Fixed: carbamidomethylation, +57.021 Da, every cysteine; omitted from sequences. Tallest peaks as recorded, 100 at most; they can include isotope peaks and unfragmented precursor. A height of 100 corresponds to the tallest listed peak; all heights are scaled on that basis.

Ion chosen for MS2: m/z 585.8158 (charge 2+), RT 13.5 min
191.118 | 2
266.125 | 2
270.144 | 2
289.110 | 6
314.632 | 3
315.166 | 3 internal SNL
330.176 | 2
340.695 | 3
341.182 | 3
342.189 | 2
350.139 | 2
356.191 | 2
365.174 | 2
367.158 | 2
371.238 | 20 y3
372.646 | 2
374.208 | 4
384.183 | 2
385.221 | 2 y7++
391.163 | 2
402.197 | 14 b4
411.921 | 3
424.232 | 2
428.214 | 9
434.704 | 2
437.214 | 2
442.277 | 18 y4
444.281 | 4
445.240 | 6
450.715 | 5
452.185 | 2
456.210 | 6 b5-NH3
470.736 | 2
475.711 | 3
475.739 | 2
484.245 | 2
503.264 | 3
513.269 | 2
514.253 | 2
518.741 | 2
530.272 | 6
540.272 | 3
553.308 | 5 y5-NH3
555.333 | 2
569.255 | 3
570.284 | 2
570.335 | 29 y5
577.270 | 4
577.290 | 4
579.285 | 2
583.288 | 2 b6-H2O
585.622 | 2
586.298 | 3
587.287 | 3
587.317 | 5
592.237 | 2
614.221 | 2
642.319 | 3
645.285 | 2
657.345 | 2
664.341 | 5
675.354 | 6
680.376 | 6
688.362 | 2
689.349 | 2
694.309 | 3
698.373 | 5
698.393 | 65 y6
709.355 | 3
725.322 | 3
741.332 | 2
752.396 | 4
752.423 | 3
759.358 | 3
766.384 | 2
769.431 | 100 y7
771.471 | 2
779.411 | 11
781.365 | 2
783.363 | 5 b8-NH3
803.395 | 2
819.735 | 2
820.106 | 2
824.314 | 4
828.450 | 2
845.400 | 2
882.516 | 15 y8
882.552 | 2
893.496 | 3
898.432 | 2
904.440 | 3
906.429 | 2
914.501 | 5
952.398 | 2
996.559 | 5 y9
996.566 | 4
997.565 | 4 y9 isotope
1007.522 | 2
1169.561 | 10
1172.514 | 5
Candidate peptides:
  SSNLAQQAPVR (very strong)
Modifications: none | Share of listed intensity explained: 52% | Source protein: Protein MTSS 1 (Mtss1, Q8R1S4) | Taxon: Mus musculus | Measured neutral mass: 1169.617 Da

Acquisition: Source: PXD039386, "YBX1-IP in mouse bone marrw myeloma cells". The specimen is from Mus musculus. Proteins interacting with YBX1 were immunoprecipitated from total lysate of mouse bone marrow myeloma cells using a YBX1 antibody and identified by mass spectrometry. Sample conditions: material: bone marrow myeloma cells; treatment: immunoprecipitation with anti-YBX1 antibody; extract: YBX1 immunoprecipitate, in-gel trypsin digest. Proteins were cut into peptides with trypsin. The measurements used Q Exactive HF as the mass spectrometer and CID for fragmentation.